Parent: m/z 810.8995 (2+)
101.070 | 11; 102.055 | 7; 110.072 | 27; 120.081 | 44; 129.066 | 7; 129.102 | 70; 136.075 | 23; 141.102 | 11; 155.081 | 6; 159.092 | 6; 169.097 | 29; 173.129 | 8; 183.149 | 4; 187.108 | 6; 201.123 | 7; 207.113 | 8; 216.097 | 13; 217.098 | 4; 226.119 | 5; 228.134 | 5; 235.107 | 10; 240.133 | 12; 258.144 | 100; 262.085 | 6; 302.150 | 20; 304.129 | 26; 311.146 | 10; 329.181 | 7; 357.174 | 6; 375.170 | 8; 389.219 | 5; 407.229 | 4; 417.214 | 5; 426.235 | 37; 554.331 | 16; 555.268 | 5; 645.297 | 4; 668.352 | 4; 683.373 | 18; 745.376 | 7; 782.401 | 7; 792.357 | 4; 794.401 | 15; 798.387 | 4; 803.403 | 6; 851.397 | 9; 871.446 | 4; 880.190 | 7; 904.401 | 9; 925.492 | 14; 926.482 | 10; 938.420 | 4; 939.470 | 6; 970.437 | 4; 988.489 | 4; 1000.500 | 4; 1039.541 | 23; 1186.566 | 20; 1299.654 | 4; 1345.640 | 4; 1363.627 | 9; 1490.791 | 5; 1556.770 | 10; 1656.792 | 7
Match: FSSLM(ox)NLEEKPAPAA [0.99]
Theoretical neutral mass: 1619.7865 Da; Precursor mass error: -1.3 ppm; Matched intensity: 57%; Protein: Apolipoprotein A-II (Apoa2, P09813); Protein positions: 87-101; Organism: Mus musculus; Observed mass: 1619.784 Da; Order taken from the database: F1-S2, L7-E8, P13-A15
Interpreted peaks: 258.144 = y3 | 120.081 = immonium F | 426.235 = y5 | 169.097 = internal-PA | 304.129 = b3-H2O | 1039.541 = y10 | 1186.566 = y11 | 683.373 = y7 | 554.331 = y6 | 794.401 = y8-H2O | 925.492 = y9 | 240.133 = y3-H2O | 141.102 = internal-PA-CO | 235.107 = b2 | 375.170 = internal-LM(ox)N | 173.129 = internal-SL-CO | 207.113 = a2 | 329.181 = y4 | 102.055 = immonium E | 201.123 = internal-SL | 262.085 = internal-M(ox)N | 357.174 = internal-NLE | 417.214 = b4-H2O | 228.134 = internal-NL | 792.357 = b7-NH3 | 938.420 = b8 | 1345.640 = b12-H2O | 1299.654 = y12 | 217.098 = b2-H2O

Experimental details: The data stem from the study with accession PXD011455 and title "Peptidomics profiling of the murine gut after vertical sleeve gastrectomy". The sample analysed here came from Mus musculus. There was no protease digestion in this experiment. Spectrometer: Q Exactive.